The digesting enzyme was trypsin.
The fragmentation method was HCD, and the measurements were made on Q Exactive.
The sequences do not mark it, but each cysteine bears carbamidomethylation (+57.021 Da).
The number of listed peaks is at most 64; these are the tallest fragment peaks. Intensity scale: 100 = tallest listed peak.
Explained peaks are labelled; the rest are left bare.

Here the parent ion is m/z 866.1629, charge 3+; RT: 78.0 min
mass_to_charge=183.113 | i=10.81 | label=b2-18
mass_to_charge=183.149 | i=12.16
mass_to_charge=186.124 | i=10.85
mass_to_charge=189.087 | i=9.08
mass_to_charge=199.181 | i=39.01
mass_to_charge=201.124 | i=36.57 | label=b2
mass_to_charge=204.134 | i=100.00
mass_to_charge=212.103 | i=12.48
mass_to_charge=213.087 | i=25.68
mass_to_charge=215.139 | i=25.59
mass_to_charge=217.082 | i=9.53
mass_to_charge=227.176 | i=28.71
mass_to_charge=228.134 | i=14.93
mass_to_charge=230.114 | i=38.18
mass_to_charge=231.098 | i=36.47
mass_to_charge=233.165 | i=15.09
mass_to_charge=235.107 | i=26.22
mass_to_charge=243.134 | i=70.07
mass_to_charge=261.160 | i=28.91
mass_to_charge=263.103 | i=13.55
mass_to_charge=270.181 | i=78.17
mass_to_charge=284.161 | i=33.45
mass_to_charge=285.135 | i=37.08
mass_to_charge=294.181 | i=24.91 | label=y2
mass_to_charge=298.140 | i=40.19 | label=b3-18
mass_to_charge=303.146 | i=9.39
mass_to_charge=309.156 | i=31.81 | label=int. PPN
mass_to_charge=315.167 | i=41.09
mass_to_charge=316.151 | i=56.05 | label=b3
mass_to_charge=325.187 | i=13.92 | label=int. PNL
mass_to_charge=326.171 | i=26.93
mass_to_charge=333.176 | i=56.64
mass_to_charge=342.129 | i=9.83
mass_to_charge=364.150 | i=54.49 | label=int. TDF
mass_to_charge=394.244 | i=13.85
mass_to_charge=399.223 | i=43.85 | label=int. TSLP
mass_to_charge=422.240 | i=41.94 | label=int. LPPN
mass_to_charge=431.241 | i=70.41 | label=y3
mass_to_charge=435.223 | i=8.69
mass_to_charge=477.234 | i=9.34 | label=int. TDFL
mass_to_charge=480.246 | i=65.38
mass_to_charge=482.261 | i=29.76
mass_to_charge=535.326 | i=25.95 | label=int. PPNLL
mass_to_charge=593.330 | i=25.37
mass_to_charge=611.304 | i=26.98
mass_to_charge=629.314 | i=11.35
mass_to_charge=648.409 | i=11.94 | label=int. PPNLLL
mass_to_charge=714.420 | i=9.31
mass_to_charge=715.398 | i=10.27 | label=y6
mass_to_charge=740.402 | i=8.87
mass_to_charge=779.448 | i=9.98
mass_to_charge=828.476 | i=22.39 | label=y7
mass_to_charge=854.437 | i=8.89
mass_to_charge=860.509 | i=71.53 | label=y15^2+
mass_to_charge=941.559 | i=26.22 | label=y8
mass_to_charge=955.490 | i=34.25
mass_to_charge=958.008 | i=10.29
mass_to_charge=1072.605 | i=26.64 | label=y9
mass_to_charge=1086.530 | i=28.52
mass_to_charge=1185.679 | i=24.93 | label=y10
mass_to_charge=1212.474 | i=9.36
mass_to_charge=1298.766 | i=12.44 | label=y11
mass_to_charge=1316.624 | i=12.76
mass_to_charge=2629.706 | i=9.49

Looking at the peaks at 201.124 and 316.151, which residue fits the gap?
The spacing comes out at 115.027. That corresponds to aspartate (D), residue mass 115.027.

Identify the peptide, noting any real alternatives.
1) VTDFLTSLPPNLLLMLINAVHFK: confident

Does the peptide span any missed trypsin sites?
Zero missed sites.